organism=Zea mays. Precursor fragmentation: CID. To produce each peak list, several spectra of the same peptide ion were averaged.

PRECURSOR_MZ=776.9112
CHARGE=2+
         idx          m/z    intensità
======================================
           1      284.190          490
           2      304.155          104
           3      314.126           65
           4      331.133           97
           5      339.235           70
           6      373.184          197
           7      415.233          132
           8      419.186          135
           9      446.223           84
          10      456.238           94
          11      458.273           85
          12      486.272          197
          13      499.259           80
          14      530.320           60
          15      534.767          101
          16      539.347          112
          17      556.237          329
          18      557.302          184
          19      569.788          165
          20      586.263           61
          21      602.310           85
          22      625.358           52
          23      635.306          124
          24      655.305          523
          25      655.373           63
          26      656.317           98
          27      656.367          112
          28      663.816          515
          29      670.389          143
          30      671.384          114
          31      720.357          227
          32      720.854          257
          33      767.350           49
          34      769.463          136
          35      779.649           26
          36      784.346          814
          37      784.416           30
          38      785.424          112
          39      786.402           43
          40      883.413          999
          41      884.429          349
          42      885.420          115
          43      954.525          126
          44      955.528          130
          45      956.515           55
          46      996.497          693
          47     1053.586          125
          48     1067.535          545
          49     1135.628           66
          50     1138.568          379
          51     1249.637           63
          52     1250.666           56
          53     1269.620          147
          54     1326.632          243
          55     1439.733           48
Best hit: ILGMAALVEVHDER
Confidence in the match: 0.99
Modified residues: none | Bonds covered: 12 of 13 | Order not fixed by the main ion series: E13-R14
Peak assignments:
mz,ion
284.19,b3
304.16,y2
331.13,int(GMAA)
373.18,int(LGMA)
415.23,b4
419.19,y3
458.27,a5
486.27,b5
556.24,y4
557.30,b6
569.79,y10 2+
635.31,y11 2+
655.31,y5
656.32,y5 13C
663.82,y12 2+
670.39,b7
671.38,b7 13C
720.36,y13 2+
720.85,y13 2+ 13C
769.46,b8
784.35,y6
883.41,y7
884.43,y7 13C
885.42,y7 13C2
996.50,y8
1067.54,y9
1138.57,y10
1249.64,b12
1269.62,y11
1326.63,y12
1439.73,y13